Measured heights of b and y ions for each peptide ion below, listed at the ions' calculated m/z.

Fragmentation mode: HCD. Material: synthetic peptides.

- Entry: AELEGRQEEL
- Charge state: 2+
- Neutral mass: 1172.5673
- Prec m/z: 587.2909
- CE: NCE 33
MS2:
• 132.10=1600 = y1
• 201.09=9102 = b2
• 261.14=200 = y2
• 314.17=1300 = b3
• 457.22=100 = b8²⁺
• 487.25=500 = y8²⁺
• 500.24=200 = b5
• 656.34=800 = b6
• 674.35=500 = y5
• 731.37=8999 = y6
• 784.39=600 = b7
• 860.41=10000 = y7
• 913.44=2200 = b8
• 973.49=9702 = y8
• 1042.48=1700 = b9
• 1102.54=400 = y9

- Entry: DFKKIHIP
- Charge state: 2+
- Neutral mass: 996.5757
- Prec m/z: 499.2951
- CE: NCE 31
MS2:
• 116.07=7202 = y1
• 229.15=1500 = y2
• 263.10=600 = b2
• 366.21=200 = y3
• 368.25=700 = y6²⁺
• 385.22=3201 = b6²⁺
• 391.20=200 = b3
• 441.76=10000 = b7²⁺
• 479.30=200 = y4
• 519.29=300 = b4
• 607.39=400 = y5
• 632.38=600 = b5
• 735.49=300 = y6
• 769.44=2300 = b6
• 882.52=2300 = b7

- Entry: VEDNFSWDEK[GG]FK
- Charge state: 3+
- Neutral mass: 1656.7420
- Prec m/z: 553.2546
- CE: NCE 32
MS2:
• 147.11=1700 = y1
• 229.12=3101 = b2
• 294.18=2500 = y2
• 344.15=600 = b3
• 390.70=300 = y5²⁺
• 458.19=2000 = b4
• 483.74=400 = y6²⁺
• 536.32=3401 = y3
• 605.26=1801 = b5
• 665.36=4099 = y4
• 692.29=500 = b6
• 780.39=10000 = y5
• 966.47=6001 = y6
• 1053.50=3899 = y7
• 1200.57=900 = y8

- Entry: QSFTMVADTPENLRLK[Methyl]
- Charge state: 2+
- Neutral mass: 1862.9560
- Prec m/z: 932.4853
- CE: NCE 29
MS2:
• 161.13=400 = y1
• 216.10=500 = b2
• 464.21=700 = b4
• 595.25=500 = b5
• 657.44=600 = y5
• 694.32=1700 = b6
• 751.41=700 = y13²⁺
• 824.94=2200 = y14²⁺
• 852.42=800 = b15²⁺
• 868.46=1899 = y15²⁺
• 880.39=1000 = b8
• 883.54=4199 = y7
• 984.58=8501 = y8
• 1099.61=3601 = y9
• 1170.65=10000 = y10
• 1269.72=3799 = y11
• 1400.76=2400 = y12
• 1501.80=2000 = y13

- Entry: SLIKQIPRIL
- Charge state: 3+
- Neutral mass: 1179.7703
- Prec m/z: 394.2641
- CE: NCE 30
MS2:
• 132.10=400 = y1
• 201.12=1500 = b2
• 249.67=900 = y4²⁺
• 314.21=600 = b3
• 370.24=900 = y6²⁺
• 401.29=400 = y3
• 434.29=800 = y7²⁺
• 442.30=600 = b4
• 468.80=600 = b8²⁺
• 498.34=10000 = y4
• 570.36=2400 = b5
• 611.42=900 = y5
• 739.48=2500 = y6

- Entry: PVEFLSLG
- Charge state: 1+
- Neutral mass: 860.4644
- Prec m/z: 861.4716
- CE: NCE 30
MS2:
• 189.12=200 = y2
• 197.13=4099 = b2
• 276.16=400 = y3
• 326.17=10000 = b3
• 473.24=8799 = b4
• 586.32=2300 = b5
• 673.36=1801 = b6
• 786.44=200 = b7

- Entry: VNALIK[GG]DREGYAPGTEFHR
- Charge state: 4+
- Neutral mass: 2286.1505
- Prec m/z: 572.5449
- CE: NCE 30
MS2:
• 175.12=900 = y1
• 214.12=3799 = b2
• 230.13=200 = y3²⁺
• 285.16=3201 = b3
• 294.65=100 = y4²⁺
• 312.18=600 = y2
• 345.17=500 = y5²⁺
• 398.24=700 = b4
• 422.21=10000 = y7²⁺
• 457.73=1200 = y8²⁺
• 459.25=1801 = y3
• 512.24=200 = y13³⁺
• 567.30=400 = b15³⁺
• 588.29=1500 = y4
• 592.95=700 = y14³⁺
• 630.65=2300 = y15³⁺
• 668.34=1200 = y16³⁺
• 689.34=1200 = y5
• 692.02=700 = y17³⁺
• 710.34=500 = y12²⁺
• 722.88=300 = b12²⁺
• 730.03=500 = y18³⁺
• 746.36=2900 = y6
• 767.86=1700 = y13²⁺
• 843.41=7300 = y7
• 888.92=3799 = y14²⁺
• 914.45=800 = y8
• 945.47=3401 = y15²⁺
• 1002.01=1100 = y16²⁺

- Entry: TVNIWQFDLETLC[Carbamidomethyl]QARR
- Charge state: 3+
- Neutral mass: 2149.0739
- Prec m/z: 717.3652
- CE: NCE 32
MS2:
• 175.12=309 = y1
• 201.12=2062 = b2
• 315.17=3093 = b3
• 428.25=515 = b4
• 517.26=206 = y8²⁺
• 573.81=1753 = y9²⁺
• 631.32=515 = y10²⁺
• 704.85=1443 = y11²⁺
• 768.88=2991 = y12²⁺
• 861.92=10000 = y13²⁺
• 918.46=2062 = y14²⁺
• 975.49=7319 = y15²⁺